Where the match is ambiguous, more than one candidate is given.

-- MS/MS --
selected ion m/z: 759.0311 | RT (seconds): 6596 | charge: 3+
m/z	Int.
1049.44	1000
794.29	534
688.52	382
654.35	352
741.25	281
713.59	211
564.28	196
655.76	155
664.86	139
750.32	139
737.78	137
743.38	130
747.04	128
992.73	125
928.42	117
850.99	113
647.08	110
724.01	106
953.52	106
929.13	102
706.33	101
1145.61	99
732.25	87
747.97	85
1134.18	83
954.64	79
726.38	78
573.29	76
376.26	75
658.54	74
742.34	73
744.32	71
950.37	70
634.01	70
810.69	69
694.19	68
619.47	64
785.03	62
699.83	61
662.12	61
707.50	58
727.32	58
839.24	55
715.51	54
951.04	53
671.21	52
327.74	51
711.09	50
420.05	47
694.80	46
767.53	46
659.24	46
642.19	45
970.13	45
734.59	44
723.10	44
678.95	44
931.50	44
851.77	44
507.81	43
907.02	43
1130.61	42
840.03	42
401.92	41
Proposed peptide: [+229.1629]-LEFSPQTLC[+57.0215]C[+57.0215]YGK[+42.0106]QLC[+57.0215]
Assignment confidence: firm
Calculated monoisotopic mass: 2274.0686 Da; Cleavages seen: 8 of 15; From protein: Histone acetyltransferase p300 (EP300, Q09472); Residues: 1168-1183; Taxon: Homo sapiens; Specificity: one end was not made by the enzyme; Stretches of unproven order: L1-F3, P5-Q6, T7-L8, C9-Y11, G12-K13
Peak labels: 420.05 [y3], 564.28 [b8-H2O++], 619.47 [b3], 647.08 [y5], 688.52 [b4-H2O], 706.33 [b4], 707.50 [b4 isotope], 928.42 [b13++], 931.50 [b6], 992.73 [b14++], 1049.44 [b15++], 1145.61 [b8]

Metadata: The sample material stems from Homo sapiens. The sample: material: cells; health: high grade serous ovarian cancer; extract: acetyl-lysine peptide enrichment (acetylome); multiplexed conditions: cell line pairs (platinum-sensitive and resistant), carboplatin 8 h, 24 h or vehicle, plus bridge channel. enzyme=trypsin. Data were collected with CID fragmentation on Orbitrap Fusion. Expect fragment mass errors of up to 0.5 m/z.